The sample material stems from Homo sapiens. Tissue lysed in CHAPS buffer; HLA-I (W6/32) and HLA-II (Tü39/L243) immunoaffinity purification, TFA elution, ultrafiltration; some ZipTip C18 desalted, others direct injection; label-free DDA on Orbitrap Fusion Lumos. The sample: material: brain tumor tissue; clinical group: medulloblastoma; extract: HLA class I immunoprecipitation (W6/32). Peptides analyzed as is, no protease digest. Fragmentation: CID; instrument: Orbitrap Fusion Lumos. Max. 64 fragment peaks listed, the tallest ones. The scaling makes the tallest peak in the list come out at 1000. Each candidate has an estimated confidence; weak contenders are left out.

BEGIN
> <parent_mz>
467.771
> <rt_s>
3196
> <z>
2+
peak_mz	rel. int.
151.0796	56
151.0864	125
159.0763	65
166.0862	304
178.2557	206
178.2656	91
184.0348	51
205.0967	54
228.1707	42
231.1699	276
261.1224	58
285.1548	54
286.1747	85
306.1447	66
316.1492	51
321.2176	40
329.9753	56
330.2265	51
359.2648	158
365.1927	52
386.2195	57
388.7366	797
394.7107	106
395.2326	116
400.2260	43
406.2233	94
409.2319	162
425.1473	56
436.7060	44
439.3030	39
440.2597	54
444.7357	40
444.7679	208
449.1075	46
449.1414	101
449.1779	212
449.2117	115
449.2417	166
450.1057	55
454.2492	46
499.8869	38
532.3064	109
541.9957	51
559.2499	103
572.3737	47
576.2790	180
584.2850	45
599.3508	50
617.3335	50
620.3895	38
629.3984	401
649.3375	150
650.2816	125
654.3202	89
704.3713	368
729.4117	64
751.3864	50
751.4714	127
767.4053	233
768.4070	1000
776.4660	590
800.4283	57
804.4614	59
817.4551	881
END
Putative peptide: SAFGNVKLV
Est. probability: 99%
Modified residues: none
Calculated mass: 933.5284 Da
Source protein: Rho-related BTB domain-containing protein 3 (RHOBTB3, O94955)
Residues: 61-69
Taxon: Homo sapiens
Neutral mass: 933.527 Da
Order not shown by the fragments: S1-A2, N5-V6
Explained peaks:
  159.0763 b2
  205.0967 FG internal
  228.1707 VK internal
  231.1699 y2
  306.1447 b3
  359.2648 y3
  388.7366 y7(2+)
  400.2260 b8-H2O(2+)
  409.2319 b8(2+)
  559.2499 b6-NH3
  572.3737 y5
  576.2790 b6
  629.3984 y6
  704.3713 b7
  776.4660 y7
  800.4283 b8-NH3
  817.4551 b8